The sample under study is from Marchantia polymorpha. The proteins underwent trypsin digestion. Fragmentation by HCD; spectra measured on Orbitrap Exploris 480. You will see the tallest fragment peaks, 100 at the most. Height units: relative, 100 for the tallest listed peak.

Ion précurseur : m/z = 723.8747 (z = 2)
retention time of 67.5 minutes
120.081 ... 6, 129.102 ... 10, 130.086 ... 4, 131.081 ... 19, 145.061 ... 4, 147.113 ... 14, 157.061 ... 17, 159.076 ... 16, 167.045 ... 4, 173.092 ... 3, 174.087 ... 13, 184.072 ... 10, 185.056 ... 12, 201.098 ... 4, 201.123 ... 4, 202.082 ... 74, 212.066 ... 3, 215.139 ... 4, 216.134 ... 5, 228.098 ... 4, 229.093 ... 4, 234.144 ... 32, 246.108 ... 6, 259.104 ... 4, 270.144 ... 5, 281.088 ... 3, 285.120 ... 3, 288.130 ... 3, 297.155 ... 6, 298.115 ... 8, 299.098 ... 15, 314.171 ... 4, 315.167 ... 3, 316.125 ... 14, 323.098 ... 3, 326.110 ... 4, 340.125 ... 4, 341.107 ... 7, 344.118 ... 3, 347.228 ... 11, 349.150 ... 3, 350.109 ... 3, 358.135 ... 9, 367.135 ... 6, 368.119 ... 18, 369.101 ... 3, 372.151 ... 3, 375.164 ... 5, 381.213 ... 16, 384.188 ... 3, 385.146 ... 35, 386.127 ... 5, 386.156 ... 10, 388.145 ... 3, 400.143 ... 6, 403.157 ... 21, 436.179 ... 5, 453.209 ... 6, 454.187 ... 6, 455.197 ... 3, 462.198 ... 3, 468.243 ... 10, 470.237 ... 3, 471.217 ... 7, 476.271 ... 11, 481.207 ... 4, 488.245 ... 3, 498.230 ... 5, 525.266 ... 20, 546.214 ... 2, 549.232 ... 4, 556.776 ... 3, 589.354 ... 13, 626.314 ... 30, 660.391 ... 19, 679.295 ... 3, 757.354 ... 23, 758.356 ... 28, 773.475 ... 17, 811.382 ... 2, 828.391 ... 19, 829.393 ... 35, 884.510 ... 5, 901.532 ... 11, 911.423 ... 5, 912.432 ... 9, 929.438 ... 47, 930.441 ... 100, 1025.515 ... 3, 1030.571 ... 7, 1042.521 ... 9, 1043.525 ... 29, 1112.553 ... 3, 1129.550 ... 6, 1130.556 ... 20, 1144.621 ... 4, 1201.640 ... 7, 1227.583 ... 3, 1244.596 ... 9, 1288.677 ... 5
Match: SASGNEQLALELSK (confidence 99%)
Chemical formula: C60H103N17O24 | Monoisotopic mass: 1445.7362 Da | Share of listed intensity explained: 22% | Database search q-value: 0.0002 | Neutral mass: 1445.735 Da
Matched peaks:
129.102 → y1-H2O
130.086 → y1-NH3
131.081 → a2
147.113 → y1
159.076 → b2
216.134 → y2-H2O
228.098 → b3-H2O
234.144 → y2
246.108 → b3
259.104 → int. SGN
285.120 → b4-H2O
314.171 → int. ALE
347.228 → y3
372.151 → int. NEQ
388.145 → int. SGNE
400.143 → b5-NH3
476.271 → y4
546.214 → b6
589.354 → y5
660.391 → y6
773.475 → y7
884.510 → y8-NH3
901.532 → y8
1030.571 → y9
1144.621 → y10
1201.640 → y11
1288.677 → y12
Likely co-fragmented peptide: SNNSITAMTGSFSK [z=2] - b2 202.082, b3 316.125, y3 381.213, b4 403.157, y4 468.243, y5 525.266, y6 626.314, y7 757.354, y8 828.391, y9 929.438, y10 1042.521, y11 1129.550